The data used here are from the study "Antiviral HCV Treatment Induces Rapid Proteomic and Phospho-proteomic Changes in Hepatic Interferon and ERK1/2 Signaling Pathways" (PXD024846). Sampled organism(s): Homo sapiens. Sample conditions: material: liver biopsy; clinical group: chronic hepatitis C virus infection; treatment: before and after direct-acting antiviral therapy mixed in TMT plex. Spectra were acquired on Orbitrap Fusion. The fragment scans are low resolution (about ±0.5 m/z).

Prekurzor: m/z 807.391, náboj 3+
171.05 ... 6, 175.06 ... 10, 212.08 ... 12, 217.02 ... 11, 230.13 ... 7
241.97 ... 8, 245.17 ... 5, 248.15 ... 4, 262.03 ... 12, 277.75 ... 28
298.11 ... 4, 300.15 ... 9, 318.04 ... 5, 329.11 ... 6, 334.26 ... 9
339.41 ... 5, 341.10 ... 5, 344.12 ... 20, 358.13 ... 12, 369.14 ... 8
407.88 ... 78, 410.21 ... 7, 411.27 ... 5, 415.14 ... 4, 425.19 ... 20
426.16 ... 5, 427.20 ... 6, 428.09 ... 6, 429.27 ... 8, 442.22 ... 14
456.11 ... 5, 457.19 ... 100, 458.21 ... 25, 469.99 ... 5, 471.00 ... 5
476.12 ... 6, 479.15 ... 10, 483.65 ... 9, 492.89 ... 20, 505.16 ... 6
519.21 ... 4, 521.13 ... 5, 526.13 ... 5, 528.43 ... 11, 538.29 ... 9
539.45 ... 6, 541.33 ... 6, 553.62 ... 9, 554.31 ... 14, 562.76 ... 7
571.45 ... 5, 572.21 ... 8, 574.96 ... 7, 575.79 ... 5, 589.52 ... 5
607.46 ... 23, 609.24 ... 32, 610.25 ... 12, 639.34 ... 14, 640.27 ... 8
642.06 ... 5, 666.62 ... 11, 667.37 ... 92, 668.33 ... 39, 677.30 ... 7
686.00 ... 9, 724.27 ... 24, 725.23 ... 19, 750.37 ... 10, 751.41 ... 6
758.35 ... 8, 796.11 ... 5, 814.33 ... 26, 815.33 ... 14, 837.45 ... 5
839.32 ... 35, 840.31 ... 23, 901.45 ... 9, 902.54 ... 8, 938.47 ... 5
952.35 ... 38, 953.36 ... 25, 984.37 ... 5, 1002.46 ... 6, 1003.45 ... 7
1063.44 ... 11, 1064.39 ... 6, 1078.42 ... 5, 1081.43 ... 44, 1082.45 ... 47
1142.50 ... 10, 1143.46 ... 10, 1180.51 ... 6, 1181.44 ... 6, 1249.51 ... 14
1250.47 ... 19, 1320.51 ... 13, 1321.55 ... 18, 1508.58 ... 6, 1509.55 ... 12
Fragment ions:
175.06 → y1 +R
262.03 → y2 +S
425.19 → y3 +Y
538.29 → y4 +L
609.24 → y5 +A
724.27 → y6 +D
839.32 → y7 +D
952.35 → y8 +I
1081.43 → y9 +E
541.33 → y9++
1180.51 → y10 +V
344.12 → b1 +[TMT6plex]-N
457.19 → b2 +L
554.31 → b3 +P
277.75 → b3++
667.37 → b4 +I
334.26 → b4++
814.33 → b5 +M[Oxidation]
407.88 → b5++
1082.45 → b7 +S[Phospho]T
1063.44 → y9-H2O
1249.51 → y11-H2O
1250.47 → y11-NH3
1320.51 → y12-H2O
1508.58 → y14-H3PO4
984.37 → b7-H3PO4
492.89 → b7-H3PO4++
1142.50 → b9-H3PO4
572.21 → b9-H3PO4++
686.00 → b11-H3PO4++
429.27 → a2
639.34 → a4
1321.55 → b10-H2O or y12-NH3
426.16 → y3 isotope
458.21 → b2 isotope
610.25 → y5 isotope
668.33 → b4 isotope
815.33 → b5 isotope
840.31 → y7 isotope
953.36 → y8 isotope
1181.44 → y10 isotope
Best candidate: [TMT6plex]-NLPIM[Oxidation]S[Phospho]TASVEIDDALYSR, weak, 50%; [TMT6plex]-NLPIM[Oxidation]STAS[Phospho]VEIDDALYSR, very weak, 30%; [TMT6plex]-NLPIM[Oxidation]ST[Phospho]ASVEIDDALYSR, very weak, 20%
Positional isomers that this scan does not fully resolve.
Source protein: Ubiquitin-like modifier-activating enzyme 6 (UBA6, A0AVT1)
Protein positions: 28-46
Species: Homo sapiens